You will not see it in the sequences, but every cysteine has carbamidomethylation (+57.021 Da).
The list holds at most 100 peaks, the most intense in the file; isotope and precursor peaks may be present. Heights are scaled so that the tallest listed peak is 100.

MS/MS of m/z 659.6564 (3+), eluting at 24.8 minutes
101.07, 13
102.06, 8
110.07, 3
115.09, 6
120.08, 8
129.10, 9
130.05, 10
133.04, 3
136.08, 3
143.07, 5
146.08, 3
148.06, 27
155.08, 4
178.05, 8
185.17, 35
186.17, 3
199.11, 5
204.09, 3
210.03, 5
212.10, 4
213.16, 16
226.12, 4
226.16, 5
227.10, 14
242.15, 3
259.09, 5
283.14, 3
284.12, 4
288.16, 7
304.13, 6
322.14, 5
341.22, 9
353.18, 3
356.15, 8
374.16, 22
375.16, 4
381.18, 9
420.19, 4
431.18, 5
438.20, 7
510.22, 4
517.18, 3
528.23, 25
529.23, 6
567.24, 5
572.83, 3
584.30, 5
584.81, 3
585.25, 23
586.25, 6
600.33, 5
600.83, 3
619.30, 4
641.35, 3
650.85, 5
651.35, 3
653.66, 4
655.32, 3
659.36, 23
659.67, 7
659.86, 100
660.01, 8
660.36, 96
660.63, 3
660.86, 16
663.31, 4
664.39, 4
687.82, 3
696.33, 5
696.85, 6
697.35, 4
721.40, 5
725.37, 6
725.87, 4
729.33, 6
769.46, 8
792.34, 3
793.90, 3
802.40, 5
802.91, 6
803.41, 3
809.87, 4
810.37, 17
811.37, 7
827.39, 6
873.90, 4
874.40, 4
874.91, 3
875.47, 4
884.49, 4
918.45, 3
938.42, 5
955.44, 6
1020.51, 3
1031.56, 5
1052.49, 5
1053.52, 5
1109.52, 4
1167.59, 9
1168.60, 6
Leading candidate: VIQGCGNPKVNPQGPGPEE, probability 99%
Error: +2.6 ppm | Bond coverage: 9 of 18 | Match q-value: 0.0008 | Species: Homo sapiens | Neutral mass: 1975.947 Da
Ions assigned: imm. Q 101.07, imm. E 102.06, y1-H2O 130.05, imm. C(cam) 133.04, y1 148.06, internal GP 155.08, a2 185.17, a2 isotope 186.17, internal PE-CO 199.11, internal NP 212.10, b2 213.16, internal PQ 226.12, internal PK 226.16, internal PE 227.10, internal IQ 242.15, y2-H2O 259.09, internal PQG 283.14, internal GPE 284.12, b3 341.22, y3-H2O 356.15, y3 374.16, y3 isotope 375.16, internal PGPE 381.18, y4 431.18, y5-H2O 510.22, y5 528.23, y5 isotope 529.23, y6-H2O 567.24, b11++ 584.30, b11++ isotope 584.81, y6 585.25, parent-H2O+++ 653.66, b14++ 725.37, b14++ isotope 725.87, b7 729.33, b16++ 802.40, b16++ isotope 802.91, b16++ 2nd isotope 803.41, y16-H2O++ 809.87, y8 810.37, y8 isotope 811.37, y17-H2O++ 873.90, y17-H2O++ isotope 874.40, y17-H2O++ 2nd isotope 874.91, b11 1167.59, b11 isotope 1168.60

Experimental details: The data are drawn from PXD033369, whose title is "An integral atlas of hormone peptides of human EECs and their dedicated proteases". Organism: Homo sapiens. Sample details: genotype: wild type. The peptides were analyzed without enzymatic digestion. Spectra from Orbitrap Exploris 480.